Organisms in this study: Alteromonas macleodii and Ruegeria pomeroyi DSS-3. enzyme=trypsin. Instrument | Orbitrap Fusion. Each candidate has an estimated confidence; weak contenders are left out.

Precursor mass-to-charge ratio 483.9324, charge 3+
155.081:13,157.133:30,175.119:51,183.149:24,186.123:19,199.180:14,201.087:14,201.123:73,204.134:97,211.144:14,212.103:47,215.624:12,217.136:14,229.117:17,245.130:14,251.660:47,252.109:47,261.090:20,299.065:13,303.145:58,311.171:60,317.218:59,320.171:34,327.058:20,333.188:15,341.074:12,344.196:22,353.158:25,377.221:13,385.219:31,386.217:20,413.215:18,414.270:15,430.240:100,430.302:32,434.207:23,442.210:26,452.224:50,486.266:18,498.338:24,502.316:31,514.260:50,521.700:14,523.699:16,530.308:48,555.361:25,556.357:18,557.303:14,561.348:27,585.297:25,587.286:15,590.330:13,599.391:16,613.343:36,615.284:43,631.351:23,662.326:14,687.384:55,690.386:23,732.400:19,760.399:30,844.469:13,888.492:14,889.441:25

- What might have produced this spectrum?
  YRPLTEEMLIGK, probability 99%

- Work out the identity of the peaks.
  186.123: y2-H2O, 204.134: y2, 303.145: b2-NH3, 317.218: y3, 320.171: b2, 430.302: y4, 452.224: y8-NH3^2, 502.316: a4, 530.308: b4, 561.348: y5, 613.343: b5-H2O, 631.351: b5, 690.386: y6, 732.400: a6, 760.399: b6, 889.441: b7

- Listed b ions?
  b2, b4, b5, b6 and b7.

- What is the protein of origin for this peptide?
  Transcriptional regulator, LacI family (SPOA0336, Q5LKP5, Ruegeria pomeroyi), residues 107 to 118.

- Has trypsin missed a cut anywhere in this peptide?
  Missed sites: 0.